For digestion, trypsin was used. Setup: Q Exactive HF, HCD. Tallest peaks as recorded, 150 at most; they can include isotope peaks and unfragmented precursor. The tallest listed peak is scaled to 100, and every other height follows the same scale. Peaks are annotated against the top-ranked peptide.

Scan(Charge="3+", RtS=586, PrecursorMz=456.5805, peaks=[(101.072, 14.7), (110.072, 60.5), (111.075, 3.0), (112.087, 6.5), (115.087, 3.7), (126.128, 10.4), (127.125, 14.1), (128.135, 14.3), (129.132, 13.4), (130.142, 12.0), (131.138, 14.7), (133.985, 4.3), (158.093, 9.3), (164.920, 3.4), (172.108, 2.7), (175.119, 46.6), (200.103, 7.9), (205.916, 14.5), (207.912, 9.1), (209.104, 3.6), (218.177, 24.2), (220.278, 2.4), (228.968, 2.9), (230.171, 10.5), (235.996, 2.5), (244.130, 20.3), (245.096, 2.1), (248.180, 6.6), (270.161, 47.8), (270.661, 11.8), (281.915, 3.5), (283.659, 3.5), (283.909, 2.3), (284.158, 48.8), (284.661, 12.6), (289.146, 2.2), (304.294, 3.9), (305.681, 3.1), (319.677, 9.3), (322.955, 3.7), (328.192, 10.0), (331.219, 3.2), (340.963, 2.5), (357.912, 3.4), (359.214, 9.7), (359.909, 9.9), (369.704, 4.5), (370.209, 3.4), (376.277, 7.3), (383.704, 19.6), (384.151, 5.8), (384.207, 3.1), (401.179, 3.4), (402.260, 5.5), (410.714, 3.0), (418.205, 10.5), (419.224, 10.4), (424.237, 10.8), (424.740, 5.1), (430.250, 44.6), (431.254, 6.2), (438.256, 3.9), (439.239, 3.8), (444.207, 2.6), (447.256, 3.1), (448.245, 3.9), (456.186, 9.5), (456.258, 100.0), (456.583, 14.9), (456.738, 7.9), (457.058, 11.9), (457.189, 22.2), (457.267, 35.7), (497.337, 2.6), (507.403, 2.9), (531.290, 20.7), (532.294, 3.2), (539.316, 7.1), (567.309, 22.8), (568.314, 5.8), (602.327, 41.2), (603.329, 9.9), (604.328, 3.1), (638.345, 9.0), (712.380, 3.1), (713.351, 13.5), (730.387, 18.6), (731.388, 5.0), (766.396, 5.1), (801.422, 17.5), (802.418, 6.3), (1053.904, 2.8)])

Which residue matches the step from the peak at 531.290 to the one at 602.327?
The separation is 71.037, consistent with alanine (A) at residue mass 71.037.

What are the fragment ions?
175.119 y1 +R, 418.205 y3 +QD, 531.290 y4 +L, 602.327 y5 +A, 730.387 y6 +Q, 801.422 y7 +A, 359.214 b1 +[TMT6plex]-E, 430.250 b2 +A, 567.309 b3 +H, 284.158 b3 2+, 638.345 b4 +A, 319.677 b4 2+, 383.704 b5 2+ +Q, 419.224 b6 2+ +A, 158.093 y1-NH3, 401.179 y3-NH3, 712.380 y6-H2O, 713.351 y6-NH3, 410.714 b6-NH3 2+, 331.219 a1, 402.260 a2, 539.316 a3, 456.583 precursor 3+, 172.108 int. AQ-CO, 200.103 int. AQ, 209.104 int. AH, 101.072 imm(Q), 110.072 imm(H), 112.087 imm(R-NH3), 230.171 intact tag, 126.128 reporter ion, 127.125 reporter ion, 128.135 reporter ion, 129.132 reporter ion, 130.142 reporter ion, 131.138 reporter ion, 111.075 imm(H) isotope, 284.661 b3 2+ isotope, 384.207 b5 2+ isotope, 431.254 b2 isotope, 532.294 y4 isotope, 568.314 b3 isotope, 603.329 y5 isotope, 604.328 y5 2nd isotope, 731.388 y6 isotope, 802.418 y7 isotope

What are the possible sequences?
[TMT6plex]-EAHAQALQDR - near certain

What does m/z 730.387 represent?
The ion observed at m/z 730.387 is y6. It represents the last 6 residues (QALQDR), charge 1+.